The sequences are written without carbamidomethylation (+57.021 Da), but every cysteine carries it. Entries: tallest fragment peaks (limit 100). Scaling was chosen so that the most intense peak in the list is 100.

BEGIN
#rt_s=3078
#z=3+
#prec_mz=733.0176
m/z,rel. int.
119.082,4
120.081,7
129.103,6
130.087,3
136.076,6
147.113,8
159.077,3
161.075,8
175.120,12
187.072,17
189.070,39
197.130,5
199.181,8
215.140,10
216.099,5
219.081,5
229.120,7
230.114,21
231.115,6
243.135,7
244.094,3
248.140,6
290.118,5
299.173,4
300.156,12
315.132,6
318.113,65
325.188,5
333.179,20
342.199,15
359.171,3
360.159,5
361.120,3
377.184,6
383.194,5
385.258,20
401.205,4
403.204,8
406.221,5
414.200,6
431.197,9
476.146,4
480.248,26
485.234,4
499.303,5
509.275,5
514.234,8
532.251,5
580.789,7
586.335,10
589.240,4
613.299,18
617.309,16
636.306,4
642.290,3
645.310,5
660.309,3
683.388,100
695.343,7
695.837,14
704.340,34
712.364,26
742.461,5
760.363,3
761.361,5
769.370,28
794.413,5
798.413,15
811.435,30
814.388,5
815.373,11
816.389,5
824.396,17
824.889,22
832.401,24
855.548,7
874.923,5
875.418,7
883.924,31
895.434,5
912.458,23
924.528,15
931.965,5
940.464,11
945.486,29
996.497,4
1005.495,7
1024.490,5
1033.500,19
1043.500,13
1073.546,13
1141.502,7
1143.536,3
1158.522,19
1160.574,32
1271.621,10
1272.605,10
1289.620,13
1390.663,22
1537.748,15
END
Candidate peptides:
1) MGELTQFTESQLQSHFGEK (99%)
Mods: none
Molecular formula: C95H145N25O33S
Theoretical neutral mass: 2196.0157 Da
Intensity explained: 60%
Bond coverage: 17 of 18
Protein match: DNA polymerase eta (POLH, Q9Y253)
Neutral mass: 2196.031 Da
Matched peaks:
318.11,b3
189.07,b2
704.34,y6
1160.57,y10
883.92,y15(2+)
945.49,y8
769.37,y13(2+)
480.25,y4
832.40,y7
1390.66,y12
824.89,y14-NH3(2+)
230.11,internal TQ
333.18,y3
1033.50,y18(2+)
187.07,internal GE
824.40,y14-H2O(2+)
617.31,y5
1537.75,y13
695.84,y12(2+)
1289.62,y11
1073.55,y9
300.16,y5-H2O(2+)
940.46,y16(2+)
815.37,y7-NH3
215.14,internal LT
1272.61,y11-NH3
1271.62,y11-H2O
431.20,b4
514.23,b5-H2O
403.20,a4
161.08,a2
147.11,y1
580.79,y10(2+)
243.14,internal EL
875.42,y15-NH3(2+)
120.08,imm F
377.18,internal TQF
129.10,y1-H2O
874.92,y15-H2O(2+)
532.25,b5
645.31,y11(2+)
290.12,a3
814.39,y7-H2O
1024.49,y18-H2O(2+)
216.10,internal SQ
197.13,internal LT-H2O
931.97,y16-NH3(2+)
636.31,y11-H2O(2+)
401.21,internal GELT
359.17,internal TQF-H2O
159.08,internal GE-CO
760.36,y13-H2O(2+)
1143.54,y10-NH3
130.09,y1-NH3
660.31,b6
642.29,b6-H2O

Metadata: Organism(s): Homo sapiens. MS2 fragmentation method: HCD.